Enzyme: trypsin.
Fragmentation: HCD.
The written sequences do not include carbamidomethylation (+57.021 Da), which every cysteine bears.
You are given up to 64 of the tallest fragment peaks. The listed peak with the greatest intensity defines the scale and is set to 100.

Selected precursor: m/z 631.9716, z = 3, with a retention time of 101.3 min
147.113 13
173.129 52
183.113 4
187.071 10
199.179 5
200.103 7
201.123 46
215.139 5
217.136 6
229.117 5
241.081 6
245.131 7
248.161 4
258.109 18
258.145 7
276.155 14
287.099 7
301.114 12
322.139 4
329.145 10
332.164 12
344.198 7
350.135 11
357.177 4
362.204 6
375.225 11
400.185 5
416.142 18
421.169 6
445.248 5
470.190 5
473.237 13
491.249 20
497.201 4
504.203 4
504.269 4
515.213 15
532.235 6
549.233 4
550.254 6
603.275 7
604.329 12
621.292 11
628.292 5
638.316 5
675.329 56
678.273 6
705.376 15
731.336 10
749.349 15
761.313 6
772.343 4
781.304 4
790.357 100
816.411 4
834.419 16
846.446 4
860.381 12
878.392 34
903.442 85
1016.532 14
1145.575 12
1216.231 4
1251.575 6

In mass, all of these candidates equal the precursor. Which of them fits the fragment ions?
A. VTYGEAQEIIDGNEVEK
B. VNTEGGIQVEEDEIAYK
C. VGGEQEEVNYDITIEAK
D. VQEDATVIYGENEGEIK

Candidate A.

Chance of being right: 99%
Fragment ions: 147.11 -> y1 | 276.16 -> y2 | 375.23 -> y3 | 504.27 -> y4 | 675.33 -> y6 | 790.36 -> y7 | 903.44 -> y8 | 1016.53 -> y9 | 1145.58 -> y10 | 201.12 -> b2 | 550.25 -> b5 | 621.29 -> b6 | 749.35 -> b7 | 878.39 -> b8 | 258.15 -> y2-H2O | 772.34 -> y7-H2O | 183.11 -> b2-H2O | 532.24 -> b5-H2O | 603.28 -> b6-H2O | 731.34 -> b7-H2O | 860.38 -> b8-H2O | 173.13 -> a2 | 187.07 -> internal GE | 200.10 -> internal AQ | 229.12 -> internal ID | 258.11 -> internal QE | 287.10 -> internal DGN | 301.11 -> internal GNE | 322.14 -> internal TYG | 329.15 -> internal EAQ | 350.14 -> internal YGE | 400.19 -> internal IDGN | 416.14 -> internal DGNE